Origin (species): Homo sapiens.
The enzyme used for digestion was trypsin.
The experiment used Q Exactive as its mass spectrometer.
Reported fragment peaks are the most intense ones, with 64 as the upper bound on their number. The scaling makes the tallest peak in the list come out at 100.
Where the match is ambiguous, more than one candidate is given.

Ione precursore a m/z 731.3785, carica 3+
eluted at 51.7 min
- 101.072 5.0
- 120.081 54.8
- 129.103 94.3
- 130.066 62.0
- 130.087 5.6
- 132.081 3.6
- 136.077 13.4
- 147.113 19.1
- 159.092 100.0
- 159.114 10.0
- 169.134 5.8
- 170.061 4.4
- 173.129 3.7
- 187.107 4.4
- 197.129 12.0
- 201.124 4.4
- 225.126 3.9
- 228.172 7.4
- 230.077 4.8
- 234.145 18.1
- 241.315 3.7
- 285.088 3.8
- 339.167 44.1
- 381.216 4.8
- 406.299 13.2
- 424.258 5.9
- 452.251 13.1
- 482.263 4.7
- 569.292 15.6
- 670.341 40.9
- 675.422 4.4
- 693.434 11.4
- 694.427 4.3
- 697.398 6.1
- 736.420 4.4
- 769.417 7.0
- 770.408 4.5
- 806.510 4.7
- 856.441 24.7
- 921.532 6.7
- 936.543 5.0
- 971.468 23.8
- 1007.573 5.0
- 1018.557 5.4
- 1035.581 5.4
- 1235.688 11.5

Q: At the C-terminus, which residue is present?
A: K = lysine.

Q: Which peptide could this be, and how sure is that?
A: (-17.03)-QLNLKLLDNWDSVTSTFSK
Confidence: very strong
Also possible: n/a

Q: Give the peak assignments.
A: 147.113 (y1 +K) | 234.145 (y2 +S) | 381.216 (y3 +F) | 482.263 (y4 +T) | 569.292 (y5 +S) | 670.341 (y6 +T) | 769.417 (y7 +V) | 856.441 (y8 +S) | 971.468 (y9 +D) | 225.126 (b2 +(-17.03)-QL) | 339.167 (b3 +N) | 452.251 (b4 +L) | 693.434 (b6 +KL) | 806.510 (b7 +L) | 921.532 (b8 +D) | 1035.581 (b9 +N) | 129.103 (y1-H2O) | 130.087 (y1-NH3) | 675.422 (b6-H2O) | 1018.557 (b9-NH3) | 197.129 (a2) | 424.258 (a4) | 159.114 (internal-SV-CO) | 173.129 (internal-VT-CO) | 187.107 (internal-SV) | 201.124 (internal-VT) | 230.077 (internal-DN) | 101.072 (Q immonium) | 120.081 (F immonium) | 159.092 (W immonium)

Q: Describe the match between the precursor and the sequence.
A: By calculation the m/z is 731.3793, which means an error of -1.1 ppm.